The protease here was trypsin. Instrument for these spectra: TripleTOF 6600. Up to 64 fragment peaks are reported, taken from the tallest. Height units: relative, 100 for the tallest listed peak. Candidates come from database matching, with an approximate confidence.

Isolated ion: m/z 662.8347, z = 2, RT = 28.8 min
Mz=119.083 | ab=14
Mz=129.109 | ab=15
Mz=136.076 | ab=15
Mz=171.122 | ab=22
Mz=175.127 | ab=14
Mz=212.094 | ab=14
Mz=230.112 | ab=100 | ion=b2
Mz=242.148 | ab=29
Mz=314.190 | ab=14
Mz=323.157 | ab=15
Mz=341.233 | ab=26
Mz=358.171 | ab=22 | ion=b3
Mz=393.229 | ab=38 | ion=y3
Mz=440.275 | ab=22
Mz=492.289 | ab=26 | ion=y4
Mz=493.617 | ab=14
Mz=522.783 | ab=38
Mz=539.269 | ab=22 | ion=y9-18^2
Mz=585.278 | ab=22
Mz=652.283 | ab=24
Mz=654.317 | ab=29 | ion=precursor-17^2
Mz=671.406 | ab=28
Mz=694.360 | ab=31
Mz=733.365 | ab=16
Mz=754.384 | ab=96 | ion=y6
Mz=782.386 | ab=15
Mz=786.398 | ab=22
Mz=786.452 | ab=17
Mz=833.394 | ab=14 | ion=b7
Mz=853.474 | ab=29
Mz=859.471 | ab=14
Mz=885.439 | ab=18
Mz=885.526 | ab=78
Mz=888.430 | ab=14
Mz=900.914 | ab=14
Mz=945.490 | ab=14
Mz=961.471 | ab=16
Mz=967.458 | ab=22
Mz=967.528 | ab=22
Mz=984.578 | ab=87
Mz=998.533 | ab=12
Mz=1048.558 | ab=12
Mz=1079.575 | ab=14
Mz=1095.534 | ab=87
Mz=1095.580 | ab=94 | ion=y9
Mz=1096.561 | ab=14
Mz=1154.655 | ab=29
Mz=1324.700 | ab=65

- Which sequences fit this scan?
  TQQNVDFVFAR (confidence 0.90)

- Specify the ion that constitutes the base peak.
  That's b2 at m/z 230.112, in other words the first 2 residues (TQ), charge 1+.